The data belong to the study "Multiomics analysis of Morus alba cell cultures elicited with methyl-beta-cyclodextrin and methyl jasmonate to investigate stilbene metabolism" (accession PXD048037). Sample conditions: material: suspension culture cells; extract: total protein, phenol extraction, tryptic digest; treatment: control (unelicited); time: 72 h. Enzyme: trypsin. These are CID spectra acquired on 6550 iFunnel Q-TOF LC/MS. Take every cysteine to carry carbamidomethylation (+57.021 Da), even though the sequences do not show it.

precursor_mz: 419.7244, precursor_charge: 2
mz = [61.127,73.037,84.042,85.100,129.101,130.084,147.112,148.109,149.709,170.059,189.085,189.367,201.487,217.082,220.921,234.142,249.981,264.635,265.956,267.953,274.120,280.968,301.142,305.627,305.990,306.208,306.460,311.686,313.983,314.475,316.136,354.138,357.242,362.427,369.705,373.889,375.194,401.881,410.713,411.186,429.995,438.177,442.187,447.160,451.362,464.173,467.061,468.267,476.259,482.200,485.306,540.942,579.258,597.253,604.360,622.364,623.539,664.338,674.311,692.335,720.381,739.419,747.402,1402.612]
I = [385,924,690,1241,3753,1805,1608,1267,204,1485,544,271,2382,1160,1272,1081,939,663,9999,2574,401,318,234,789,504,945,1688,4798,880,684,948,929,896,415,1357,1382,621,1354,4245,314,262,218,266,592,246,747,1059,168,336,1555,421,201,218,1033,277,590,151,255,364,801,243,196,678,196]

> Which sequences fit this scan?
TDHQPIK
How sure: 98%

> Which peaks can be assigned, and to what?
147.112 y1+
485.306 y4+
622.364 y5+
311.686 y5++
217.082 b2+
354.138 b3+
482.200 b4+
579.258 b5+
692.335 b6+
129.101 y1-H2O+
130.084 y1-NH3+
189.085 a2+
664.338 a6+
410.713 precursor-H2O++
476.259 int. HQPI

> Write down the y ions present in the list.
y1, y4 and y5.